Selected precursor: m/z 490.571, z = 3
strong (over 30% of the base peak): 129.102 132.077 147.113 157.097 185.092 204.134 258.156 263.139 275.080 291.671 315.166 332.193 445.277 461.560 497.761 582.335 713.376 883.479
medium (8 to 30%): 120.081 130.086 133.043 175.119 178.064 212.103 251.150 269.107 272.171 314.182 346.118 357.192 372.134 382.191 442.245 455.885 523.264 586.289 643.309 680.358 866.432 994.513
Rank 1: SPNC[Carbamidomethyl]QGLMHLQGK
Assignment confidence: high, 99%
Intensity explained: 76%
Bonds covered: 10 of 12
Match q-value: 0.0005
Protein: WD repeat-containing protein 82 (WDR82, Q6UXN9)
Explained peaks: 129.102 = y_1-H2O, 130.086 = y_1-NH3, 133.043 = imm. C(cam), 147.113 = y_1, 157.097 = a_2, 185.092 = b_2, 204.134 = y_2, 212.103 = internal PN, 251.150 = internal HL, 269.107 = internal MH, 275.080 = internal NC[Carbamidomethyl], 291.671 = y_5++, 314.182 = y_3-H2O, 315.166 = y_3-NH3, 332.193 = y_3, 346.118 = internal C[Carbamidomethyl]QG, 357.192 = y_6++, 372.134 = internal PNC[Carbamidomethyl], 382.191 = internal LMH, 442.245 = y_8++, 445.277 = y_4, 461.560 = y_12+++, 497.761 = y_9-NH3++, 582.335 = y_5, 586.289 = y_10++, 643.309 = y_11++, 713.376 = y_6, 883.479 = y_8, 994.513 = y_9-NH3

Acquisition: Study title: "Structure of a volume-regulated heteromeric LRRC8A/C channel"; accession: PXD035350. Organisms in this study: Homo sapiens and Mus musculus. Affinity-purified complexes digested with iST kit, heavy peptides spiked in; nanoUPLC C18 column, 60 min gradient, Orbitrap Exploris 480 in PRM mode and DDA. Digestion was done with trypsin. Acquisition instrument: Orbitrap Exploris 480.